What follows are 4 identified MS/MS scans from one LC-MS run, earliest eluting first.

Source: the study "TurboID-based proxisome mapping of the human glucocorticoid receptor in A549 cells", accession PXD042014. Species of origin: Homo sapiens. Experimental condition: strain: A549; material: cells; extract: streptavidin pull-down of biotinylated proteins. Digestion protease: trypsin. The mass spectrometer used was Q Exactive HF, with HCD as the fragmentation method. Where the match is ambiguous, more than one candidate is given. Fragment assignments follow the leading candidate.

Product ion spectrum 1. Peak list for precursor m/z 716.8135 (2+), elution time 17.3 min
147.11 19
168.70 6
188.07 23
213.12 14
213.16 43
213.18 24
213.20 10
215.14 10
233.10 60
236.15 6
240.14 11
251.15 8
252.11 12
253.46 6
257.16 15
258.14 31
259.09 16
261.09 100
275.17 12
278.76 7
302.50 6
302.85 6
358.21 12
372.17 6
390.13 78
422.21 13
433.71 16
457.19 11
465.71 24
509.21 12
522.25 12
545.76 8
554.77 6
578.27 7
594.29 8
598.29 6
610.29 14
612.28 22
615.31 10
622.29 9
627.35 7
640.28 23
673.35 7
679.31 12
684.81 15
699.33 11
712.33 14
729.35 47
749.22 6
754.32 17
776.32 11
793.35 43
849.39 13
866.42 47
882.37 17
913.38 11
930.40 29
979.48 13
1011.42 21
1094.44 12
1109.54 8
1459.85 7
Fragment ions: 261.09 b2; 390.13 b3; 233.10 a2; 729.35 y6-CH4SO; 866.42 y7-CH4SO; 793.35 y6; 258.14 y2-NH3; 930.40 y7; 465.71 y7(2+); 640.28 b5; 612.28 a5; 1011.42 b8; 147.11 y1; 754.32 b6; 882.37 b7; 433.71 y7-CH4SO(2+); 259.09 int. EE; 684.81 parent-CH4SO(2+); 257.16 y2-H2O; 422.21 y3; 275.17 y2; 679.31 y5; 358.21 y3-CH4SO; 509.21 int. HNQE; 522.25 y8(2+); 252.11 int. HN; 913.38 y7-NH3; 776.32 y6-NH3; 457.19 y7-NH3(2+); 615.31 y5-CH4SO; 251.15 int. LH; 578.27 y9-NH3(2+)
ID: MEELHNQEM(+15.99)QK, 99%
Modified residues: oxidation on M9
Molecular formula: C57H93N17O22S2
Protein's organism: Homo sapiens
Precursor neutral mass: 1431.612 Da

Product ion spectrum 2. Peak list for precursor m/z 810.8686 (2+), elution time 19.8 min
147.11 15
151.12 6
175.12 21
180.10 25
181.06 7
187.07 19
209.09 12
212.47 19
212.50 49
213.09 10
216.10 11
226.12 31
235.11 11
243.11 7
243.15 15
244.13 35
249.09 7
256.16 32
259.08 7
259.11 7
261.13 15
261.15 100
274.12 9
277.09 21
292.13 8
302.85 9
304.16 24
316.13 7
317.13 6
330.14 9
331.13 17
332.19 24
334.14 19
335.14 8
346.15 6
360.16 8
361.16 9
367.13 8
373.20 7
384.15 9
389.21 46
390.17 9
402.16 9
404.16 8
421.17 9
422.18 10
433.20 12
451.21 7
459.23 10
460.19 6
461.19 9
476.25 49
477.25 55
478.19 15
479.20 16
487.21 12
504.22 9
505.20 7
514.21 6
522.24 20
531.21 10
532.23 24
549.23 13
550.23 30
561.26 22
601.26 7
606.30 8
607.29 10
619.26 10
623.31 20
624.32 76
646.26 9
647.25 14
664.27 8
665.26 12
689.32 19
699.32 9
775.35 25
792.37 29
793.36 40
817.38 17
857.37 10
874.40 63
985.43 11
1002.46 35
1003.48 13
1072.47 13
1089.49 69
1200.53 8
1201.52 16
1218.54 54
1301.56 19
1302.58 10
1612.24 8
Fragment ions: 1089.49 y9; 874.40 y7; 1218.54 y10; 1002.46 y8; 256.16 b3; 775.35 y13(2+); 304.16 y2; 561.26 y4; 175.12 y1; 689.32 y5; 817.38 y6; 1201.52 y10-NH3; 1072.47 y9-NH3; 433.20 y3; 985.43 y8-NH3; 857.37 y7-NH3; 390.17 int. LM(+15.99)E; 402.16 int. ESQG; 1200.53 y10-H2O; 601.26 b6-H2O
ID: AALM(+15.99)ESQGQQQEER, 99%
Modified residues: oxidation on M4
Molecular formula: C63H105N21O27S
Protein's organism: Homo sapiens
Precursor neutral mass: 1619.723 Da

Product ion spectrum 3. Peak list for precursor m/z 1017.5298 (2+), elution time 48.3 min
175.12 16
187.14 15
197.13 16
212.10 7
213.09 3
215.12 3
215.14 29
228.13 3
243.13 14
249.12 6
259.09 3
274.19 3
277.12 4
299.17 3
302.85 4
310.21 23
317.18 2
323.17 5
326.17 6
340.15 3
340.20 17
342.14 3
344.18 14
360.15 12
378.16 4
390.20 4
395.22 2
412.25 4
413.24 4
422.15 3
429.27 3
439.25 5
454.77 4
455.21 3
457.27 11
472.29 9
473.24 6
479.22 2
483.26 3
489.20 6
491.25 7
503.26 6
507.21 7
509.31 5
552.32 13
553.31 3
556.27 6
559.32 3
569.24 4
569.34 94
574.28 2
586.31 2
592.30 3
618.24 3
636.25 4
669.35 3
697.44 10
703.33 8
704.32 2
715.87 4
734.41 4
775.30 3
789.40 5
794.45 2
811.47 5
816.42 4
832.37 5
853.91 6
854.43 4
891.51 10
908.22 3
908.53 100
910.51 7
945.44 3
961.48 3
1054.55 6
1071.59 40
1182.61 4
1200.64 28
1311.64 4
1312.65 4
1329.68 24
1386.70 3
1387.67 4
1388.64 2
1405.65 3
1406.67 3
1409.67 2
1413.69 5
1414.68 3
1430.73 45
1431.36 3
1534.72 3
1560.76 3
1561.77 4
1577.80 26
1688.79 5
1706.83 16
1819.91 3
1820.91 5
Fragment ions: 908.53 y8; 569.34 y5; 1430.73 y12; 1071.59 y9; 215.14 b2; 1200.64 y10; 1577.80 y13; 1329.68 y11; 310.21 b3-H2O; 340.20 int. PNK; 1706.83 y14; 197.13 b2-H2O; 175.12 y1; 187.14 a2; 243.13 int. IE; 344.18 int. TIE; 552.32 y5-NH3; 457.27 b4; 891.51 y8-NH3; 697.44 y6; 472.29 y4; 212.10 int. PN; 507.21 int. EFTE; 491.25 int. TIEF; 853.91 y14(2+); 249.12 int. FT; 503.26 int. YPNK; 326.17 int. TIE-H2O; 439.25 b4-H2O; 811.47 y7; 789.40 y13(2+); 1413.69 y12-NH3; 1820.91 y15+i; 277.12 int. EF; 715.87 y12(2+); 1312.65 y11-NH3; 390.20 int. IEF; 378.16 int. EFT; 454.77 y8(2+); 816.42 b7-H2O; 1561.77 y13-NH3+i; 259.09 int. EE; 274.19 y2; 429.27 a4; 422.15 int. EEY; 1560.76 y13-NH3; 1819.91 y15; 794.45 y7-NH3
ID: LTIEFTEEYPNKPPTVR, 99%
Modified residues: none
Molecular formula: C93H144N22O29
Protein's organism: Homo sapiens
Precursor neutral mass: 2033.045 Da

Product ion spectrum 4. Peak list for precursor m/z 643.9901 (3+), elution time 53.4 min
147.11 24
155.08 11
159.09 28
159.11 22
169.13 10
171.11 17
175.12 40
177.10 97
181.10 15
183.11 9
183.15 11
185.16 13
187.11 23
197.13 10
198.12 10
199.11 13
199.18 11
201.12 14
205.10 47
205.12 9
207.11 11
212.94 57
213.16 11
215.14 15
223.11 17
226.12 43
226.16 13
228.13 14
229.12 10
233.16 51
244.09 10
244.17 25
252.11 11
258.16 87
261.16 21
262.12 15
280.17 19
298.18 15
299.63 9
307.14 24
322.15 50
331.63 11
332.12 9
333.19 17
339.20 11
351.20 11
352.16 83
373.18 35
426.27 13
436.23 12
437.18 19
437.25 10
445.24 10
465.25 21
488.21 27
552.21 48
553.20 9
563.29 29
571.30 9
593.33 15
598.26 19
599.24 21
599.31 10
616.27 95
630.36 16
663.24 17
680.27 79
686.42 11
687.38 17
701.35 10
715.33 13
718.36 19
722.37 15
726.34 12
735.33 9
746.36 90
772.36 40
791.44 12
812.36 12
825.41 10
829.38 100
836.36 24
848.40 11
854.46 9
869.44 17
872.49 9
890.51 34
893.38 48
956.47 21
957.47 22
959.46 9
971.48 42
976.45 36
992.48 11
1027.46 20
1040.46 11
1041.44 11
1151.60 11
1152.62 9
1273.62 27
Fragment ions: 829.38 y8-CH4SO; 177.10 a2; 616.27 y5-CH4SO; 258.16 y2-CH4SO; 352.16 b3; 680.27 y5; 322.15 y2; 552.21 y4; 893.38 y8; 205.10 b2; 772.36 y7-CH4SO; 175.12 y1; 976.45 y9-CH4SO; 373.18 y3-CH4SO; 890.51 b8; 1273.62 y12-CH4SO; 488.21 y4-CH4SO; 836.36 y7; 465.25 b4; 437.18 y3; 280.17 int. PTV-H2O; 663.24 y5-NH3; 298.18 int. PTV; 262.12 int. FGG; 426.27 int. KPTV; 791.44 b7; 331.63 y5-H2O(2+); 1040.46 y9; 445.24 int. PTVF; 437.25 b8-NH3(2+); 332.12 y5-NH3(2+); 872.49 b8-H2O
ID: GFFIKPTVFGGVQDDM(+15.99)R, 99%
Modified residues: oxidation on M16
Molecular formula: C88H132N22O25S
Protein's organism: Homo sapiens
Precursor neutral mass: 1928.948 Da